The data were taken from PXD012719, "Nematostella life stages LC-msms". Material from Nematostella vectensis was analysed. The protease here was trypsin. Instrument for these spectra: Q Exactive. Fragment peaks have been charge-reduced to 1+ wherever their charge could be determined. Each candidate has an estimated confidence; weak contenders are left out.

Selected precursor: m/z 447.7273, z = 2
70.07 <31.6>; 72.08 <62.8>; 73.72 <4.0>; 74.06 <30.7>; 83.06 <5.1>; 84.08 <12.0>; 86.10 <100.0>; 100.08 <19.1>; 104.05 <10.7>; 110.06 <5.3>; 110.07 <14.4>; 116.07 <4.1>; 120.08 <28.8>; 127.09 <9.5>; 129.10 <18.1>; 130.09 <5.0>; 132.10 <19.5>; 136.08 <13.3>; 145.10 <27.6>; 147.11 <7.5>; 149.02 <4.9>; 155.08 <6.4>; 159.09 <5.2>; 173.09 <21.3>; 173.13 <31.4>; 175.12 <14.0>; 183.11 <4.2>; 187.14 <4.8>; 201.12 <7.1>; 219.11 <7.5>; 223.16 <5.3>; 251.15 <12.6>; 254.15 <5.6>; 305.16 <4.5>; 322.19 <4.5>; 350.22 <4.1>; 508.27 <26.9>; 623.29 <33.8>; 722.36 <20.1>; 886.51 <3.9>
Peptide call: ATVDWFR
Confidence: 98%
Modifications: none; Chemical formula: C42H59N11O11; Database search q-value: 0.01; Protein: Inorganic pyrophosphatase (NEMVEDRAFT_v1g191879, A7SNY2); Protein positions: 186-192; Measured neutral mass: 893.440 Da; Residues the ladder does not order: A1-T2
Fragment matches:
imm V: 72.08
imm T: 74.06
imm F: 120.08
a2: 145.10
b2-H2O: 155.08
imm W: 159.09
b2: 173.09
y1: 175.12
b3-H2O: 254.15
y2-NH3: 305.16
y2: 322.19
y3: 508.27
y4: 623.29
y5: 722.36